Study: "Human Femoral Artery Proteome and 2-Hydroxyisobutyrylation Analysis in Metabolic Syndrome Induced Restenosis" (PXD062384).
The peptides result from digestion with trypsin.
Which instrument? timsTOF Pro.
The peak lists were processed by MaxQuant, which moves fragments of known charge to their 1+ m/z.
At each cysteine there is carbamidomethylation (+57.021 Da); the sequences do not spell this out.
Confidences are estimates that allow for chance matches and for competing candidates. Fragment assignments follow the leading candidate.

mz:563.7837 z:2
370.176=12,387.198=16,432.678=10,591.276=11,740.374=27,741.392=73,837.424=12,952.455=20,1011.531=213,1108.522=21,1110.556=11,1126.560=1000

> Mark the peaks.
parent = 1126.560; y9 = 1011.531; y7 = 741.392; b7 = 740.374; b9 = 952.455; y3 = 387.198; b8 = 837.424; y3-NH3 = 370.176

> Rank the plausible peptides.
N(deam)NRPSGIPDR
Confidence in the match: 0.85
Competing matches: NN(deam)RPSGIPDR [0.15]

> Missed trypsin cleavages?
Count: 0.

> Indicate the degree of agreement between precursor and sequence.
Calc. m/z 563.7836, error +0.1 ppm.

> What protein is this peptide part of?
Immunoglobulin lambda variable 3-19 (IGLV3-19, P01714), residues 70 to 79.

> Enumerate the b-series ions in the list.
b7, b8 and b9.